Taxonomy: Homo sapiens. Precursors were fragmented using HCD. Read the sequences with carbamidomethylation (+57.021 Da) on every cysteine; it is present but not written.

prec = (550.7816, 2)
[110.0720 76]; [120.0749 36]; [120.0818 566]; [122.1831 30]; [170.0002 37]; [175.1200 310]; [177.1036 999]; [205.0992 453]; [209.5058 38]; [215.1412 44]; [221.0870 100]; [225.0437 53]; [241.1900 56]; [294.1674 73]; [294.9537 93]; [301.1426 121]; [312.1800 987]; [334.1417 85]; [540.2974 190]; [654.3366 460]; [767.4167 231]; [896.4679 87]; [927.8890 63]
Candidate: GFEINLDHR (very strong, 99%)
Molecular formula: C48H73N15O15 | Precursor mass error: +6.9 ppm | Intensity explained: 87%
Explained peaks: imm. H (110.0720) | imm. F (120.0818) | y1+ (175.1200) | a2+ (177.1036) | b2+ (205.0992) | y2-H2O+ (294.1674) | y2+ (312.1800) | b3+ (334.1417) | y4+ (540.2974) | y5+ (654.3366) | y6+ (767.4167) | y7+ (896.4679)